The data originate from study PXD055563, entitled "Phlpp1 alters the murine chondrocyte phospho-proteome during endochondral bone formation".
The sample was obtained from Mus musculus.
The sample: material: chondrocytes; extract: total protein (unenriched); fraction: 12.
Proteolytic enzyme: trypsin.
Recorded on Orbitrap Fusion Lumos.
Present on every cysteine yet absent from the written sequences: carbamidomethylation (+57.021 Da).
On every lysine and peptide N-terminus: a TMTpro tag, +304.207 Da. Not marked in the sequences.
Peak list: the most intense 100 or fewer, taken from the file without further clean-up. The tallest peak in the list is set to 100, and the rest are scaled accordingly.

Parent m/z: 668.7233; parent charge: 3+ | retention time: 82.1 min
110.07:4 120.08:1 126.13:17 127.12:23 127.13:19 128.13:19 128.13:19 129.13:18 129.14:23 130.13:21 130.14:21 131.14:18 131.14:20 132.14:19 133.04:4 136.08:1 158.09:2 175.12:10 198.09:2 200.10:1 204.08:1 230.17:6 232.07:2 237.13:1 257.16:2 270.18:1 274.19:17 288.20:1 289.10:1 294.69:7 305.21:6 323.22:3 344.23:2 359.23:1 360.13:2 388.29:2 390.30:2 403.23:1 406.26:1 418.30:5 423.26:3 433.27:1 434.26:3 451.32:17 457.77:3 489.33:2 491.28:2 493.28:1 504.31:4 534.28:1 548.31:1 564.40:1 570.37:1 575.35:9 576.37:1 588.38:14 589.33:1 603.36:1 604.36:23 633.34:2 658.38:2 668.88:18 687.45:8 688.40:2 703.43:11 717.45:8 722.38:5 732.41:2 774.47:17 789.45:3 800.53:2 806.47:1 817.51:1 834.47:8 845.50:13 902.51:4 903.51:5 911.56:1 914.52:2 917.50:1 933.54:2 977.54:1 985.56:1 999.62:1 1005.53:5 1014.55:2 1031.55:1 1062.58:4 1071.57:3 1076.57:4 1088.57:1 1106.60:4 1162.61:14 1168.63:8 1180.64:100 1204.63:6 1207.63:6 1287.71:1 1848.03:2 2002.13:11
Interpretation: LADIGACAQIVHK [99%]
Modified residues: only the fixed ones; Chemical formula: C76[13C]14H152N20[15N]4O24S; Calculated monoisotopic mass: 2003.1483 Da; Share of listed intensity explained: 56%; Cleavages seen: 12 of 12; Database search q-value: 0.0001; Taxon: Mus musculus; Neutral mass: 2003.148 Da; Stretches of unproven order: none
What each peak is: y(1) at 451.32; y(2) at 588.38; y(2)^2+ at 294.69; y(3) at 687.45; y(3)^2+ at 344.23; y(4) at 800.53; y(6) at 999.62; y(9) at 1287.71; b(1) at 418.30; b(2) at 489.33; b(3) at 604.36; b(4) at 717.45; b(5) at 774.47; b(6) at 845.50; b(7) at 1005.53; b(8) at 1076.57; b(9) at 1204.63; y(2)-H2O at 570.37; y(5)-NH3 at 911.56; a(1) at 390.30; a(3) at 576.37; a(6) at 817.51; a(7) at 977.54; int. GAC at 289.10; int. CAQ at 360.13; imm(H) at 110.07; imm(C(cam)) at 133.04; tag ion at 305.21; reporter at 126.13; reporter at 127.12; reporter at 127.13; reporter at 128.13; reporter at 128.13; reporter at 129.13; reporter at 129.14; reporter at 130.13; reporter at 130.14; reporter at 131.14; reporter at 131.14; reporter at 132.14
Probably mixed in: EGLVMVEVR [z=2] - y(1) at 175.12; y(2) at 274.19; y(3) at 403.23; b(2) at 491.28; y(5) at 633.34; b(4) at 703.43; y(6) at 732.41; b(5) at 834.47; y(8) at 902.51; b(6) at 933.54; b(7) at 1062.58